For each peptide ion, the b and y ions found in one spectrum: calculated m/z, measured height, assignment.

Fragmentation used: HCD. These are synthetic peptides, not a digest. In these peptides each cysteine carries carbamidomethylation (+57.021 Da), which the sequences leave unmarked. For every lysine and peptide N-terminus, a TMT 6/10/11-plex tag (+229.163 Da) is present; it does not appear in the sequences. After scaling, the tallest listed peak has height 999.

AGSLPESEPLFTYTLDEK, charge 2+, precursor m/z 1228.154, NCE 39
301.207 (170) (b1)
358.229 (170) (b2)
376.276 (330) (y1)
445.261 (999) (b3)
505.318 (669) (y2)
558.345 (719) (b4)
620.345 (210) (y3)
655.398 (30) (b5)
733.429 (120) (y4)
784.440 (200) (b6)
834.477 (170) (y5)
871.472 (140) (b7)
997.540 (120) (y6)
1000.515 (320) (b8)
1097.568 (50) (b9)
1098.588 (170) (y7)
1210.652 (80) (b10)
1245.656 (90) (y8)
1357.720 (40) (b11)
1358.740 (40) (y9)
1455.793 (220) (y10)
1458.768 (20) (b12)
1584.836 (20) (y11)
1671.868 (20) (y12)
1897.963 (30) (y14)

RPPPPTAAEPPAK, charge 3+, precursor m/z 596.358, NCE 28
272.686 (80) (y3²⁺)
321.213 (779) (y4²⁺)
339.218 (10) (b4²⁺)
376.276 (30) (y1)
386.271 (20) (b1)
438.269 (30) (b6²⁺)
447.313 (20) (y2)
456.771 (10) (y7²⁺)
473.787 (60) (b7²⁺)
509.306 (120) (b8²⁺)
544.366 (190) (y3)
573.827 (999) (b9²⁺)
604.348 (20) (y10²⁺)
622.353 (150) (b10²⁺)
641.418 (539) (y4)
701.401 (20) (y12²⁺)
770.461 (30) (y5)
841.498 (10) (y6)
946.567 (10) (b7)
1017.604 (30) (b8)
1146.647 (220) (b9)

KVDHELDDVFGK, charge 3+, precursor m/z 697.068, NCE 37
294.218 (30) (b1²⁺)
343.752 (20) (b2²⁺)
376.276 (140) (y1)
401.265 (999) (b3²⁺)
433.297 (270) (y2)
469.795 (210) (b4²⁺)
534.316 (390) (b5²⁺)
580.366 (410) (y3)
587.428 (50) (b1)
590.858 (110) (b6²⁺)
644.840 (10) (y9²⁺)
648.372 (250) (b7²⁺)
679.434 (180) (y4)
686.497 (20) (b2)
705.885 (639) (b8²⁺)
755.419 (90) (b9²⁺)
794.461 (170) (y5)
801.523 (140) (b3)
828.953 (30) (b10²⁺)
909.488 (170) (y6)
938.582 (20) (b4)
1022.572 (120) (y7)
1067.625 (20) (b5)
1151.615 (40) (y8)
1288.673 (120) (y9)
1410.763 (30) (b8)

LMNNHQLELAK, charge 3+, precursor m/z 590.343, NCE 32
343.254 (30) (b1)
376.276 (270) (y1)
420.223 (370) (b5²⁺)
447.313 (460) (y2)
465.795 (10) (y6²⁺)
474.295 (30) (b2)
484.253 (999) (b6²⁺)
534.324 (50) (y7²⁺)
540.795 (290) (b7²⁺)
560.397 (430) (y3)
588.338 (80) (b3)
605.316 (410) (b8²⁺)
648.367 (10) (y9²⁺)
661.858 (90) (b9²⁺)
689.440 (529) (y4)
697.377 (30) (b10²⁺)
702.381 (410) (b4)
713.887 (10) (y10²⁺)
802.524 (579) (y5)
839.440 (240) (b5)
930.582 (120) (y6)
967.498 (10) (b6)

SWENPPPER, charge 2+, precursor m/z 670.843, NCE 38
175.119 (719) (y1)
304.162 (20) (y2)
317.202 (370) (b1)
401.214 (90) (y3)
498.267 (150) (y4)
503.282 (190) (b2)
595.320 (689) (y5)
632.324 (500) (b3)
709.363 (270) (y6)
746.367 (999) (b4)
838.405 (80) (y7)
843.420 (90) (b5)
940.473 (10) (b6)
1024.485 (100) (y8)
1166.568 (70) (b8)

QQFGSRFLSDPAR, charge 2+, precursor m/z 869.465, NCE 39
175.119 (360) (y1)
246.156 (20) (y2)
343.209 (999) (y3)
358.229 (90) (b1)
467.259 (10) (b6²⁺)
486.287 (80) (b2)
633.356 (40) (b3)
690.377 (30) (b4)
698.365 (150) (b10²⁺)
777.409 (20) (b5)
805.420 (20) (y7)
933.510 (20) (b6)
1395.722 (180) (b10)